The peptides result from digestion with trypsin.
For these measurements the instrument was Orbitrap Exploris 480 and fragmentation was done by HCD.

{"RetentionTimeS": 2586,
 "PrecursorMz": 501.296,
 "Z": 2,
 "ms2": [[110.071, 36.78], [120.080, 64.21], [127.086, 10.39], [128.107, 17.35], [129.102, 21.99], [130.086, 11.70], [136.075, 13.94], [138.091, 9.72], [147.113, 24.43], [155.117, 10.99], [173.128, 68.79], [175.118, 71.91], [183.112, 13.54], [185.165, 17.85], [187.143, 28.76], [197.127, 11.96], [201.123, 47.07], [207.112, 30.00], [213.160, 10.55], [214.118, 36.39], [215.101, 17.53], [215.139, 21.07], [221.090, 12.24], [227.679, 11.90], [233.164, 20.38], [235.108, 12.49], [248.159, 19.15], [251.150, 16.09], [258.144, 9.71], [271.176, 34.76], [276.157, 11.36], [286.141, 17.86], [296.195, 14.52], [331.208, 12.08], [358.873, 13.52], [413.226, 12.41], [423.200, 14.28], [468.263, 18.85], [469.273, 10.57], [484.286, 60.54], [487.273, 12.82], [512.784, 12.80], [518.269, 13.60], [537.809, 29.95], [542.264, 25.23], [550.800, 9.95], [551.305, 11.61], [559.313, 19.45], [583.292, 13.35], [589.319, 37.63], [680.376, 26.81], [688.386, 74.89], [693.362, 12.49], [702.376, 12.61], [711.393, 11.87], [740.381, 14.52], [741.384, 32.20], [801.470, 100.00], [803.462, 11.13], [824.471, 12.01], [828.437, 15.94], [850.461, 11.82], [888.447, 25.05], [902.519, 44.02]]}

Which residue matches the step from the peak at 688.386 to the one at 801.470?
Difference 113.084, in line with leucine or isoleucine (L/I) (residue mass 113.084).

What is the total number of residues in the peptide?
It contains 9 residues.

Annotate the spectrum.
m/z 801.470: y7
m/z 688.386: y6
m/z 173.128: a2
m/z 201.123: b2
m/z 902.519: y8
m/z 589.319: y5
m/z 147.113: y1
m/z 129.102: y1-H2O
m/z 296.195: b3-H2O
m/z 183.112: b2-H2O
m/z 130.086: y1-NH3
m/z 276.157: y2
m/z 258.144: y2-H2O

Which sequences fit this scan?
1) VTLVEAIEK 0.99

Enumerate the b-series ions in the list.
b2.

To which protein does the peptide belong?
Microtubule-actin cross-linking factor 1, isoforms 1/2/3/4/5 (MACF1, Q9UPN3), residues 2745 to 2753.

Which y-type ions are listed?
y1, y2, y5, y6, y7 and y8.